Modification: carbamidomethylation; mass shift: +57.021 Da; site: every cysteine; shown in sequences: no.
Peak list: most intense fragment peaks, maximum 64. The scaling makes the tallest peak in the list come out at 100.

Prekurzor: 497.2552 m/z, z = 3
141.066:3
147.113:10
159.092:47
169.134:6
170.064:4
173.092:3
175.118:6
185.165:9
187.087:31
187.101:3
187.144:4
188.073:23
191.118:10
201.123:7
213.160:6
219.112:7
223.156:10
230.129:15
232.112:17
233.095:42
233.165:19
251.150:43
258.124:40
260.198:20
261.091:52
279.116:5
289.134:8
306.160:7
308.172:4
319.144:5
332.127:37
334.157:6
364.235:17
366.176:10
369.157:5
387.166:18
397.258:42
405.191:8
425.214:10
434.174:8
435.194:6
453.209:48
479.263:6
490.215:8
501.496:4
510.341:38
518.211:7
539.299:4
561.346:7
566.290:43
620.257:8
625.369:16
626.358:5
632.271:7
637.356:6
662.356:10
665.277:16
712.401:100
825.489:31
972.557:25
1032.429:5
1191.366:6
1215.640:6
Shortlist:
1) MEAWFISDIHLK (low)
2) MEAWFLSDIHLK (low)
The sequence fits with Ile and with Leu.
Precursor neutral mass: 1488.744 Da
Ions assigned (best match):
y6: 712.401
b2: 261.091
internal SDIH: 453.209
immonium W: 159.092
internal IH: 251.150
y3: 397.258
a2: 233.095
internal AW: 258.124
y4: 510.341
b3: 332.127
y7: 825.489
y8: 972.557
y2: 260.198
internal EAW: 387.166
internal IHL: 364.235
b5: 665.277
y5: 625.369
internal AW-CO: 230.129
internal IH-CO: 223.156
internal DIH: 366.176
y1: 147.113
a4: 490.215
internal AWF: 405.191
internal WF-CO: 306.160
internal IS: 201.123
b4: 518.211
internal WF: 334.157
internal DIHL: 479.263
internal EAW-H2O: 369.157

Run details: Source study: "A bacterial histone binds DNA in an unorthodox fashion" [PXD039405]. Conditions of this sample: organism: Bdellovibrio bacteriovorus; material: cells; extract: whole cell extract; method: Q Exactive, HCD, 120 min gradient. Protease used: trypsin. Fragmentation technique: HCD.